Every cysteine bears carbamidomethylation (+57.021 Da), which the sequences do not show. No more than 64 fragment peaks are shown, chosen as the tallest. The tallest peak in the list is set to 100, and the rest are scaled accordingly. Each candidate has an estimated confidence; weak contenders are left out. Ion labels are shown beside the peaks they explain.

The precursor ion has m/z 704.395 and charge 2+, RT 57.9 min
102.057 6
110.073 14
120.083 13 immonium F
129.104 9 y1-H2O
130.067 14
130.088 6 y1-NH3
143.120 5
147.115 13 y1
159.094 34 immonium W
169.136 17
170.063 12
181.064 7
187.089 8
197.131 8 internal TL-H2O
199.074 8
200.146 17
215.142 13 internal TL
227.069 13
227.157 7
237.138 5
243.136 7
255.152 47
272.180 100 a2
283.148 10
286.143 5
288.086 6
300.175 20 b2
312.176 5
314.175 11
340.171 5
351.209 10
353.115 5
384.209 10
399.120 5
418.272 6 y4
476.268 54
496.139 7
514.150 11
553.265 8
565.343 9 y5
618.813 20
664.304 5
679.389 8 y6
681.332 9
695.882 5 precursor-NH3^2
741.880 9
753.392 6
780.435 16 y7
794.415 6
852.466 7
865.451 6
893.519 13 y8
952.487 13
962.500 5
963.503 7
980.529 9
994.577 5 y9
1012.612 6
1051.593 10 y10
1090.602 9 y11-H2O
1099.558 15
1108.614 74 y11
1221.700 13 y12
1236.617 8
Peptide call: WLGGTLTNFGTIK
Assignment confidence: firm
Not ruled out: none found
PTMs: none | Formula: C66H102N16O18 | Calculated mass: 1406.7558 Da | Share of listed intensity explained: 45% | Cleavages seen: 10 of 12 | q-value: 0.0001 | Protein match: Small ribosomal subunit protein uS2 (rpsB, A0A1D2K665)
Probably co-isolated: EDGDDVFVHFSAIQSDGFK (3+, m/z 705.00): y3 351.209, y5 553.265, y6 681.332, y7 794.415, y8 865.451, y9 952.487, y10 1099.558, y11 1236.617

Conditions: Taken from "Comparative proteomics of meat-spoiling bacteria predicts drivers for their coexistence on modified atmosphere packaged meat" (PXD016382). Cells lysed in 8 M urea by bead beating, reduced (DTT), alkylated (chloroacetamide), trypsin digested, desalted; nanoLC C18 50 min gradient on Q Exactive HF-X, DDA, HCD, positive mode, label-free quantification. Sample details: material: bacterial cells; medium: meat simulation medium; time: exponential growth phase. Protease: trypsin. Peptides were fragmented with HCD and the spectra were recorded on Q Exactive HF-X.